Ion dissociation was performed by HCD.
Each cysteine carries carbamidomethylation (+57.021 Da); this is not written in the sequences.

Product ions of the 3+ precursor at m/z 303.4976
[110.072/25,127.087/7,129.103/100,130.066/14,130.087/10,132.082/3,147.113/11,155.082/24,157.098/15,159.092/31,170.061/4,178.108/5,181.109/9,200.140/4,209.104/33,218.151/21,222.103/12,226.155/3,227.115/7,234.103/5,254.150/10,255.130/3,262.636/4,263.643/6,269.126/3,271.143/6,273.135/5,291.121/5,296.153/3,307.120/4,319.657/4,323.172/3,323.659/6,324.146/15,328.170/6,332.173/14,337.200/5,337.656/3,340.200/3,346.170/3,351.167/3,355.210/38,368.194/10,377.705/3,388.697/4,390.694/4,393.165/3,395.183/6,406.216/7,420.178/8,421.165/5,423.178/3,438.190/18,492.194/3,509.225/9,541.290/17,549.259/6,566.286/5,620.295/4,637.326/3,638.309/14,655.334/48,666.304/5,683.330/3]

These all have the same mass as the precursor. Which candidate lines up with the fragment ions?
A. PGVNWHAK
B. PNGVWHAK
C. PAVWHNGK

A, sequence PGVNWHAK.

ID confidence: near certain
Fragment assignments: 110.072 -> imm. H; 127.087 -> a2; 129.103 -> y1-H2O; 130.087 -> y1-NH3; 147.113 -> y1; 155.082 -> b2; 157.098 -> internal GV; 159.092 -> imm. W; 178.108 -> y3^2; 181.109 -> internal HA-CO; 200.140 -> y2-H2O; 209.104 -> internal HA; 218.151 -> y2; 226.155 -> a3; 254.150 -> b3; 262.636 -> y4-NH3^2; 271.143 -> internal GVN; 296.153 -> internal WH-CO; 319.657 -> y5-NH3^2; 324.146 -> internal WH; 328.170 -> y5^2; 337.200 -> y3-H2O; 337.656 -> b6-NH3^2; 340.200 -> a4; 346.170 -> b6^2; 351.167 -> b4-NH3; 355.210 -> y3; 368.194 -> b4; 377.705 -> y6^2; 395.183 -> internal WHA; 406.216 -> y7^2; 438.190 -> internal NWH; 509.225 -> internal NWHA; 541.290 -> y4; 638.309 -> y5-NH3; 655.334 -> y5